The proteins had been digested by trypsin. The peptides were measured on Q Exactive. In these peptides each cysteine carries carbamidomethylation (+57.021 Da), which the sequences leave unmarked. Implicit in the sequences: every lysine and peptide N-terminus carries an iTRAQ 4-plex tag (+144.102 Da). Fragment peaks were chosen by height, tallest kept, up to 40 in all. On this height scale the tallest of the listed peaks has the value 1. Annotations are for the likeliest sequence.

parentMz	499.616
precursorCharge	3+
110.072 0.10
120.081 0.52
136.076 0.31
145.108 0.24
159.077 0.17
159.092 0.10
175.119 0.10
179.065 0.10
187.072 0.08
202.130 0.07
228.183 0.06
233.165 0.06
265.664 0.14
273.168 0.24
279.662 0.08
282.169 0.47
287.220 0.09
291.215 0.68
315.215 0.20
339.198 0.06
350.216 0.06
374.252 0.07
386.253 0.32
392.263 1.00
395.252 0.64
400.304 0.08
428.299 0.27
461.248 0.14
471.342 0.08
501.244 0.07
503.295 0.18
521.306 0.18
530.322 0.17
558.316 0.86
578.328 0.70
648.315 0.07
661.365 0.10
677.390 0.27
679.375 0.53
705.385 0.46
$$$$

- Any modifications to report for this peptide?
  Negative.

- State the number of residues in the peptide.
  Residue count: 10.

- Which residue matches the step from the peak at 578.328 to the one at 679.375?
  Taking the difference yields 101.047, in agreement with threonine (T), residue mass 101.048.

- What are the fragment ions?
  110.072	imm. H
120.081	imm. F
136.076	imm. Y
145.108	intact tag
159.077	int(TG)
187.072	int(GE)
279.662	b3^2+
282.169	b1
291.215	y1
374.252	y2-H2O
392.263	y2
395.252	b2
503.295	y3-H2O
521.306	y3
530.322	a3
558.316	b3
578.328	y4
661.365	y5-H2O
677.390	a4
679.375	y5
705.385	b4

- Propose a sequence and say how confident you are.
  HIYFITGETK
Conf.: confident

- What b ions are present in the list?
  b1, b2, b3 and b4.